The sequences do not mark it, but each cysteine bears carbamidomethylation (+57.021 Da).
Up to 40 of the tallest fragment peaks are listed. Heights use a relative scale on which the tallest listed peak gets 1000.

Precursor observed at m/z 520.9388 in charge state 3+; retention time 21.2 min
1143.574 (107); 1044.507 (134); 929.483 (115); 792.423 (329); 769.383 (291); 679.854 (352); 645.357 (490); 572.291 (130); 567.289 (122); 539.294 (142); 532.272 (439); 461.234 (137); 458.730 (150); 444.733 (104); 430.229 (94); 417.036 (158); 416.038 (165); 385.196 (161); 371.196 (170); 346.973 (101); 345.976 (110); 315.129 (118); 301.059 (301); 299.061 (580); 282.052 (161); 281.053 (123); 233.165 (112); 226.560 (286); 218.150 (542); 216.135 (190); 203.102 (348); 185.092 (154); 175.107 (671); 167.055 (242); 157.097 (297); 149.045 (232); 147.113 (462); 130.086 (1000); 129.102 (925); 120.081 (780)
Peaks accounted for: y1 = 147.11 | y2 = 218.15 | y4 = 461.23 | y5 = 532.27 | y6 = 645.36 | y7 = 792.42 | y8 = 929.48 | y9 = 1044.51 | y10 = 1143.57 | y10^2 = 572.29 | y12^2 = 679.85 | b2 = 203.10 | b7 = 769.38 | b7^2 = 385.20 | b8^2 = 458.73 | y1-18 = 129.10 | y1-17 = 130.09 | b2-18 = 185.09 | a2 = 175.11 | internal-SK = 216.14 | internal-ANE = 315.13 | internal-SKVD = 430.23 | imm(F) = 120.08
Best candidate: TTSKVDHFLANEAK, 0.99
Intensity explained: 70%
Measured neutral mass: 1559.795 Da

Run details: Sample organism: Fomitopsis pinicola. The proteins were cleaved with trypsin. Instrument for these spectra: Orbitrap Exploris 480.